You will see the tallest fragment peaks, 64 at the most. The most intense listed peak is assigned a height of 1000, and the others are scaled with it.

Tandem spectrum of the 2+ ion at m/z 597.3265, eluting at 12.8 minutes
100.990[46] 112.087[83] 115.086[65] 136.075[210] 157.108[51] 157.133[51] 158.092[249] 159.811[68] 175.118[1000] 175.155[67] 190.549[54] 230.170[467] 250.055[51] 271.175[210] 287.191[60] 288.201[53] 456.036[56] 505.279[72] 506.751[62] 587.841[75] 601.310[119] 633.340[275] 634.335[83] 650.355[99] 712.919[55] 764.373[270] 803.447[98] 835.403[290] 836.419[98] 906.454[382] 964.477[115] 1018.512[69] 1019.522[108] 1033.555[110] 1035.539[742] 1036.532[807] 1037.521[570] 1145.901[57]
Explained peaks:
| m/z | ion |
|---|---|
| 175.118 | y1 |
| 288.201 | y2 |
| 650.355 | y6 |
| 836.419 | y8 |
| 287.191 | b1 |
| 601.310 | b5 |
| 764.373 | b6 |
| 835.403 | b7 |
| 906.454 | b8 |
| 1019.522 | b9 |
| 157.108 | y1-H2O |
| 158.092 | y1-NH3 |
| 271.175 | y2-NH3 |
| 633.340 | y6-NH3 |
| 112.087 | immonium R-NH3 |
| 136.075 | immonium Y |
| 230.170 | intact tag |
Ranking:
* (+229.16)-GAGEGYAAIR 0.99
Chemical formula: C49[13C]4H85N14[15N]O16 | Theoretical neutral mass: 1192.6403 Da | Mass error: -1.6 ppm | Cleavages seen: 8 of 9 | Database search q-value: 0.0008 | Measured neutral mass: 1192.638 Da | Order not fixed by the main ion series: G3-E4

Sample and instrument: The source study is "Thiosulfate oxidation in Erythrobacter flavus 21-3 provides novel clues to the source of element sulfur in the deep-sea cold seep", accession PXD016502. The sample under study is from Qipengyuania flava. The sample: strain: 21-3; genome: CP032228; material: cells; genotype: wild type; medium: 2216E marine broth in artificial seawater. Digested with trypsin. Instrument: Q Exactive Plus (fragmentation by HCD).